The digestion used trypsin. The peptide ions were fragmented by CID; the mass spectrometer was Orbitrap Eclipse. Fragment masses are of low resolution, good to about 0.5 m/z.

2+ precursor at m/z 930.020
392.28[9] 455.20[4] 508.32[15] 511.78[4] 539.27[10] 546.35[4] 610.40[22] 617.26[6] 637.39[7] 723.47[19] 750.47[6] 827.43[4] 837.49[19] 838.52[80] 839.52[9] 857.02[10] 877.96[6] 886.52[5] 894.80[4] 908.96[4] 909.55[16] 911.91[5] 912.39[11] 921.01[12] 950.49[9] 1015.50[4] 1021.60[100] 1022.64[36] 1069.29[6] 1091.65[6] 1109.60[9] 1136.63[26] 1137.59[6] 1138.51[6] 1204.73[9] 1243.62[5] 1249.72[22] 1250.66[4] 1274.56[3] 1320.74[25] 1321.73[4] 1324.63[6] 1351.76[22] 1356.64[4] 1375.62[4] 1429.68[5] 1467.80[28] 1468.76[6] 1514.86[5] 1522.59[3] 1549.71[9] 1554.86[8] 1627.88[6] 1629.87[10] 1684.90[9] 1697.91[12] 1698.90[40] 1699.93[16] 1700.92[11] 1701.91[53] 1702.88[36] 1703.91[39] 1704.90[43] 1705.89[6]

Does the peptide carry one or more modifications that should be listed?
Yes, it bears a TMTpro tag on the N-terminus.

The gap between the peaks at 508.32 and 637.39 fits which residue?
Here the gap is 129.07, a match for glutamate (E) with its residue mass of 129.04.

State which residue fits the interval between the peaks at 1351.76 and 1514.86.
The match is tyrosine (Y): gap 163.10, residue mass 163.06.

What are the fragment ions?
* 508.32 = y4
* 637.39 = y5
* 750.47 = y6
* 837.49 = y7
* 950.49 = y8
* 1021.60 = y9
* 1136.63 = y10
* 1249.72 = y11
* 1320.74 = y12
* 1467.80 = y13
* 392.28 = b1
* 539.27 = b2
* 610.40 = b3
* 723.47 = b4
* 838.52 = b5
* 909.55 = b6
* 1109.60 = b8
* 1351.76 = b10
* 1514.86 = b11
* 1627.88 = b12
* 1684.90 = b13
* 1091.65 = b8-H2O
* 1204.73 = b9-H2O
* 921.01 = precursor-H2O++
* 839.52 = b5 isotope
* 1137.59 = y10 isotope
* 1250.66 = y11 isotope
* 1321.73 = y12 isotope
* 1468.76 = y13 isotope

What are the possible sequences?
(tmtpro)-SFALDALSLEYLGR
Confidence: 90%
Runners-up: none

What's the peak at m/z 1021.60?
The signal at m/z 1021.60 corresponds to y9, namely the last 9 residues (ALSLEYLGR), charge 1+.

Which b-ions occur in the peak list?
b1, b2, b3, b4, b5, b6, b8, b10, b11, b12 and b13.

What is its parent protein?
DNA polymerase I (polA, A0A291Q672), residues 443 to 456.

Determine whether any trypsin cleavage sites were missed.
Missed sites: 0.